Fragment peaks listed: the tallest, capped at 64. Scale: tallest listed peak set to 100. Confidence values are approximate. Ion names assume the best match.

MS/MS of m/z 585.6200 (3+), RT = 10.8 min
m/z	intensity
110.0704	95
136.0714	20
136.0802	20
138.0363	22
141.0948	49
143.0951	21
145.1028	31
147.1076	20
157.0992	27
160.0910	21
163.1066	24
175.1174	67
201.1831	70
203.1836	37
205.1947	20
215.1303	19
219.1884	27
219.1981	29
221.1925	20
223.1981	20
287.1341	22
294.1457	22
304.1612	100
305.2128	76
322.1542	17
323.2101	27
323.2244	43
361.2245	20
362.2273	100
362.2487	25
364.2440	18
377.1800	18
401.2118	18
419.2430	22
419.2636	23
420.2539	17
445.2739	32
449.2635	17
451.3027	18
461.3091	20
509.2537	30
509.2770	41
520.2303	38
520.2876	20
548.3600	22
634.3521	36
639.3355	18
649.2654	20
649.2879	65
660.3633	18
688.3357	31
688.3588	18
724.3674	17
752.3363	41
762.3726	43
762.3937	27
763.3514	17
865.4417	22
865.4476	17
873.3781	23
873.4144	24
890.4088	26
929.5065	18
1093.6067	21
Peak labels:
175.1174,y(1) +R
304.1612,y(2) +E
520.2303,y(4) +TD
649.2879,y(5) +E
762.3726,y(6) +L
890.4088,y(7) +Q
362.2273,b(1) +[iTRAQ8plex]-G
509.2770,b(2) +M[Oxidation]
865.4417,b(5) +ENL
287.1341,y(2)-NH3
873.3781,y(7)-NH3
445.2739,b(2)-CH4SO
688.3588,b(4)-CH4SO
305.2128,intact tag
Call: [iTRAQ8plex]-GM[Oxidation]ENLQLETDER
Confidence in the match: confident
Modified residues: an iTRAQ 8-plex tag on the N-terminus and oxidation on M2 | Calculated monoisotopic mass: 1753.8459 Da | Bonds covered: 8 of 11 | Measured neutral mass: 1753.838 Da | Residues whose order the peaks leave open: E3-L5, T9-D10

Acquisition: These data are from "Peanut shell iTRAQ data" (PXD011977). Sample source (organism): Arachis hypogaea. Experimental condition: run type: fraction series; material: shell; extract: high-pH reversed-phase peptide fraction; itraq channels: mixed treatment conditions. Proteolysis was carried out with trypsin. MS used: TripleTOF 5600.